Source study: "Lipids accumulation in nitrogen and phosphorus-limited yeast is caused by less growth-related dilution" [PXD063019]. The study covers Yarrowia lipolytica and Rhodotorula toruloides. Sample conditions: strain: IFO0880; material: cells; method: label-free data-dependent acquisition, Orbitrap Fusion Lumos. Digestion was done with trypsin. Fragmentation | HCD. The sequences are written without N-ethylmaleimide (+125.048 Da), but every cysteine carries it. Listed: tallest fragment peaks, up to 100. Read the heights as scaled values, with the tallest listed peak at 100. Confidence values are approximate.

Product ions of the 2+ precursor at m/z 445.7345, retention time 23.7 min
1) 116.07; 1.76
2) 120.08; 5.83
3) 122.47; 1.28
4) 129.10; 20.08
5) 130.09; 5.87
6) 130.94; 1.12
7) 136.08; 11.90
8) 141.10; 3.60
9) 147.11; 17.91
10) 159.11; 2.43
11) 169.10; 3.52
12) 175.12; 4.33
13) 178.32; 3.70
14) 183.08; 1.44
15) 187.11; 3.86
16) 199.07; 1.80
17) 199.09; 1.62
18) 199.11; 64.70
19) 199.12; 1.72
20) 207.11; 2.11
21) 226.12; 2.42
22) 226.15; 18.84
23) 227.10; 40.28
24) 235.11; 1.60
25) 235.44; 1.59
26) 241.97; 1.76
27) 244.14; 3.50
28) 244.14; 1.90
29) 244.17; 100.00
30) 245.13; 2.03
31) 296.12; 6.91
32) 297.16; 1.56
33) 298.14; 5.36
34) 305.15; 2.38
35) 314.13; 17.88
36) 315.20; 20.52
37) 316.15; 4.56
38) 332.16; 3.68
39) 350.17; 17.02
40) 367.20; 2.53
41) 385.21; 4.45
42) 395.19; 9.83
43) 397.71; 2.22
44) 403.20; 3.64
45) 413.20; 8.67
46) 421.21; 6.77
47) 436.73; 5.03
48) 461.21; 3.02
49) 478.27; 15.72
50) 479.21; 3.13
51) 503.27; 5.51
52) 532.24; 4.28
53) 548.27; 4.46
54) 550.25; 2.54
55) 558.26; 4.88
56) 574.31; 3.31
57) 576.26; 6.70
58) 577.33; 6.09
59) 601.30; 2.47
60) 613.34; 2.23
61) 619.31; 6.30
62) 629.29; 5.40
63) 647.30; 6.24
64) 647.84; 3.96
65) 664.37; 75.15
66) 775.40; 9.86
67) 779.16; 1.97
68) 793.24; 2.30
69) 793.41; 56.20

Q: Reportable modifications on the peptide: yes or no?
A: None.

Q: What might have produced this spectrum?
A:
1. PESVYAPK, probability 99%

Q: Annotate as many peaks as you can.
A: 129.10 [y1-18]; 130.09 [y1-17]; 136.08 [imm Y]; 141.10 [internal-AP-28]; 147.11 [y1]; 159.11 [internal-SV-28]; 169.10 [internal-AP]; 187.11 [internal-SV]; 199.11 [a2]; 207.11 [internal-YA-28]; 226.15 [y2-18]; 227.10 [b2]; 235.11 [internal-YA]; 244.17 [y2]; 296.12 [b3-18]; 298.14 [internal-ESV-18]; 314.13 [b3]; 315.20 [y3]; 316.15 [internal-ESV]; 332.16 [internal-YAP]; 350.17 [internal-SVY]; 385.21 [a4]; 395.19 [b4-18]; 413.20 [b4]; 421.21 [internal-SVYA]; 436.73 [precursor-18^2]; 478.27 [y4]; 479.21 [internal-ESVY]; 548.27 [a5]; 558.26 [b5-18]; 576.26 [b5]; 577.33 [y5]; 619.31 [a6]; 629.29 [b6-18]; 647.30 [b6]; 664.37 [y6]; 775.40 [y7-18]; 793.41 [y7]

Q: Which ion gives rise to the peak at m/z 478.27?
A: The peak at m/z 478.27 is assigned to y4, which represents the last 4 residues (YAPK), charge 1+.

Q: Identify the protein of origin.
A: Argininosuccinate synthase (RHTO0S_04e10814g, A0A061AQK2, Rhodotorula toruloides), residues 432 to 439; the same sequence is also encoded elsewhere (other genes: 2).